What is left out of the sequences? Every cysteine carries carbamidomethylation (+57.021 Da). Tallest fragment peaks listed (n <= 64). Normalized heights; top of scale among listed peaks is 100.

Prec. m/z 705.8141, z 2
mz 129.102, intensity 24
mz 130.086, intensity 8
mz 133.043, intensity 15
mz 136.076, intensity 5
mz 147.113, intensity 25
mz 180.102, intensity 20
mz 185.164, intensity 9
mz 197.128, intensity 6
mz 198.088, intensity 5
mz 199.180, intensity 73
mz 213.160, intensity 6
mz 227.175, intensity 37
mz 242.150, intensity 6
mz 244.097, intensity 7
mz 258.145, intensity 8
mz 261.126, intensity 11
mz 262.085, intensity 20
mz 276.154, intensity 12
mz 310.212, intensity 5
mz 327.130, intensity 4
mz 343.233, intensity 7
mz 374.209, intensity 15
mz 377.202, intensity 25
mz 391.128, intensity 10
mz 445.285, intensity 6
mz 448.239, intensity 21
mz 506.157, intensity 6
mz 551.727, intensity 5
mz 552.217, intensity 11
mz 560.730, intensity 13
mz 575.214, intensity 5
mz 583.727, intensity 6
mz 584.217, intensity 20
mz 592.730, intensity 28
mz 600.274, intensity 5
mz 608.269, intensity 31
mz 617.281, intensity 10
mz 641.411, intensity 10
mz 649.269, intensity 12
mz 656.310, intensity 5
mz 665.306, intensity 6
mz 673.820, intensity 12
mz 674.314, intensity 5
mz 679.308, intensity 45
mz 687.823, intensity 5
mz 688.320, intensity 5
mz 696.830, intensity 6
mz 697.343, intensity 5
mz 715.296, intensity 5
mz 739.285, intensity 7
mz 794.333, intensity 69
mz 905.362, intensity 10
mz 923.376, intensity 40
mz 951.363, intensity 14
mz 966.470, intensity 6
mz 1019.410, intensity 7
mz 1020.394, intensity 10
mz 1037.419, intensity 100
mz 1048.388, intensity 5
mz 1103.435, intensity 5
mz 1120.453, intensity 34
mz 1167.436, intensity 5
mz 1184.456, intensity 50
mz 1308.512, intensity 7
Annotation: 129.10 -> y1-H2O; 130.09 -> y1-NH3; 133.04 -> imm(C(cam)); 147.11 -> y1; 199.18 -> a2; 227.18 -> b2; 258.15 -> y2-H2O; 261.13 -> internal LM[Oxidation]; 262.09 -> internal M[Oxidation]N; 276.15 -> y2; 310.21 -> b3-CH4SO; 374.21 -> b3; 377.20 -> y3; 391.13 -> internal M[Oxidation]NE; 448.24 -> y4; 506.16 -> internal M[Oxidation]NED; 560.73 -> y10-CH4SO++; 583.73 -> y10-H2O++; 584.22 -> y10-NH3++; 592.73 -> y10++; 600.27 -> b5-NH3; 608.27 -> y5; 649.27 -> y11++; 673.82 -> p-CH4SO++; 679.31 -> y6; 715.30 -> b6-NH3; 794.33 -> y7; 905.36 -> y8-H2O; 923.38 -> y8; 1019.41 -> y9-H2O; 1020.39 -> y9-NH3; 1037.42 -> y9; 1120.45 -> y10-CH4SO; 1167.44 -> y10-NH3; 1184.46 -> y10
Call: LLM[Oxidation]NEDACATEK - 0.99
Formula: C56H95N15O23S2
Precursor mass error: -2.1 ppm
Matched intensity: 80%

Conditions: Protein cleavage by trypsin. How were the ions fragmented? By HCD.